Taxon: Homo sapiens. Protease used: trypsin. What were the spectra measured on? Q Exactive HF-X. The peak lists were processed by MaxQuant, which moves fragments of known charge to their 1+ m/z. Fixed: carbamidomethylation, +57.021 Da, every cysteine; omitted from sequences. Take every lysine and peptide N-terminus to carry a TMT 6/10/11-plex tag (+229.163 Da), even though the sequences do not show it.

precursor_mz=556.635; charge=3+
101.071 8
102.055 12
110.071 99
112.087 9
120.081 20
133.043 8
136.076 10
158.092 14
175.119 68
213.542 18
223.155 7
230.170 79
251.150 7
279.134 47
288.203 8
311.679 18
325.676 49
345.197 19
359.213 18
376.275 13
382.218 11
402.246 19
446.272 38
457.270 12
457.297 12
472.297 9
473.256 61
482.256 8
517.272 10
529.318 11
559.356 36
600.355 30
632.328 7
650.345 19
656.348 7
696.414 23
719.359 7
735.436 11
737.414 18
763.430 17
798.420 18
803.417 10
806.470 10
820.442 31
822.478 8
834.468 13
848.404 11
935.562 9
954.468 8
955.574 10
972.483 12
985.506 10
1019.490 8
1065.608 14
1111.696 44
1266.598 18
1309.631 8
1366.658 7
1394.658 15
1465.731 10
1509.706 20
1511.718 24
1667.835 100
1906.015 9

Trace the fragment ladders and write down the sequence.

Precursor m/z 556.635 at 3+ works out to 1666.883 Da neutral mass.

y ladder (C-terminus first), start = water + proton (19.018):
y1 175.119: +156.101 = R
y2 288.203: +113.084 = L/I
y4 446.272: +158.069 = a gap, perhaps A + S, or G + T
y5 559.356: +113.084 = L/I
y6 696.414: +137.058 = H
y? 985.506: +289.092 = a gap, perhaps C(+57.02) + E
What remains between the final y ion and the whole peptide (MH+)? 682.38 = a stretch of undetermined residues

Starting from a proton (1.007), the b series reads from the N-terminus:
b1 345.197: +344.190 = D with the terminal +229.16
b2 473.256: +128.059 = Q
b? 798.420: +325.164 = a stretch of undetermined residues
b? 972.483: +174.063 = maybe S + S

Across the two ladders, b 473.256 to the complement of y 985.506: 210.14 = a gap, perhaps L/I + P
Across the two ladders, b 798.420 to the complement of y 985.506: 115.03 = D

Combined: DQ[gap 210.14]D[gap 174.063]HL[gap 158.069]LR. These steps give only the mass of each gap. L = Leu or Ile.

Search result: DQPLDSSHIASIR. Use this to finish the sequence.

210.14: PL, 210.137 by calculation
174.063: SS, 174.064 by calculation
158.069: AS, 158.069 by calculation
Calculated mass 1666.884 Da; observed 1666.883 Da.

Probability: 0.99
Ions assigned: y1 175.119, y2 288.203, y4 446.272, y5 559.356, y6 696.414, y9 985.506, b1 345.197, b2 473.256, b5 798.420, b7 972.483, y1-NH3 158.092, b7-H2O 954.468, Imm-Q 101.071, Imm-H 110.071, Imm-R-NH3 112.087, intact tag 230.170